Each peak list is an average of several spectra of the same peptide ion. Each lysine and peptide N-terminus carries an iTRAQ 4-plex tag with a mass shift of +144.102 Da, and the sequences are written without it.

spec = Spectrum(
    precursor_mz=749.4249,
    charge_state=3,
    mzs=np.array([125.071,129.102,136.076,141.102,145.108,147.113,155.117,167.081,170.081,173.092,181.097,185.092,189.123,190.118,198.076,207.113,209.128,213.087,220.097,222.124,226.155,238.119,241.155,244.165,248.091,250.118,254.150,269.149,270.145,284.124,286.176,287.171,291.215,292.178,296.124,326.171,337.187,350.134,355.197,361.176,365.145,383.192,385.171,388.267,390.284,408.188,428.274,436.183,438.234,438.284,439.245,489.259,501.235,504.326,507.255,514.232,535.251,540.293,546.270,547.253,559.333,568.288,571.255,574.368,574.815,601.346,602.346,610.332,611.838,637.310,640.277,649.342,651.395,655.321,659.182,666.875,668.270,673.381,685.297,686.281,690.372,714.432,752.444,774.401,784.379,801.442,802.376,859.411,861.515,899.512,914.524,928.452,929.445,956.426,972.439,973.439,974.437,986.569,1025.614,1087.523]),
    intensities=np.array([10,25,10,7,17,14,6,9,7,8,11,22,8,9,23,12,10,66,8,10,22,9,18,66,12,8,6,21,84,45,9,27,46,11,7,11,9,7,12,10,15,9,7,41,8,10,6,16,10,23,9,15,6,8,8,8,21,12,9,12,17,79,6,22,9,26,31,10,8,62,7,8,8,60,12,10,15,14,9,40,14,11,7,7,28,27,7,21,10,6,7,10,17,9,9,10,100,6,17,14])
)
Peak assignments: 145.108 -> tag ion, 291.215 -> y1, 489.259 -> b4, 574.815 -> y8++, 602.346 -> b5, 610.332 -> y9++, 666.875 -> y10++, 673.381 -> b6, 801.442 -> b7, 914.524 -> b8
Call: MVGGIAQIIAAQEEMLRK, 90%
Modifications: only the fixed ones | Matched intensity: 10% | Residues whose order the peaks leave open: M1-G4, A11-R17

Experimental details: The sample under study is from Plasmodium falciparum. The experiment used HCD for fragmentation.